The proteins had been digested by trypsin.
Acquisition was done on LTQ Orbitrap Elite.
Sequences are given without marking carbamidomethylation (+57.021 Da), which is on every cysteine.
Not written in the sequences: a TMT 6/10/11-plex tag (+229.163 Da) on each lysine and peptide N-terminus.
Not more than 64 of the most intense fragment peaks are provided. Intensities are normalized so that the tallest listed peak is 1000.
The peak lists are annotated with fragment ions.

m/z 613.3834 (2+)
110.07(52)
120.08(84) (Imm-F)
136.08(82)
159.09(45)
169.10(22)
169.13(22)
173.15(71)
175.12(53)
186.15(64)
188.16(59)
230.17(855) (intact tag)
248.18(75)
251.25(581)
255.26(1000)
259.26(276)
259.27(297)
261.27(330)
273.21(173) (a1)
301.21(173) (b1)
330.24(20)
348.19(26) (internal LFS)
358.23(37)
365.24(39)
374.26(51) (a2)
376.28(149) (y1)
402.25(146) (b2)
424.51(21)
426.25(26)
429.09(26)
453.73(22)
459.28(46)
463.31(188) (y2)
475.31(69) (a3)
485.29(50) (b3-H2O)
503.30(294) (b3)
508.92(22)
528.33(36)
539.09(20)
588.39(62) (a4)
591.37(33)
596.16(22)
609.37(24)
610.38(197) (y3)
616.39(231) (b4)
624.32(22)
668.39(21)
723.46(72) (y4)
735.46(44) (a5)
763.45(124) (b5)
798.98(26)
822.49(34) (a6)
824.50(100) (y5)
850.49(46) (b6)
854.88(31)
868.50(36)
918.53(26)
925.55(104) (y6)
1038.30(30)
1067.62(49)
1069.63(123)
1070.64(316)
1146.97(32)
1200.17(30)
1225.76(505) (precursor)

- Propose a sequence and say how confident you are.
  ATTLFSK
Confidence: high

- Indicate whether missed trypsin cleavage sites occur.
  Zero missed sites.

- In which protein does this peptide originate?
  ATP-citrate synthase (A0A3Q2CBX8), residues 490 to 496; it is shared, with other genes numbering 1.

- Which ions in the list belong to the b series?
  b1, b2, b3, b4, b5 and b6.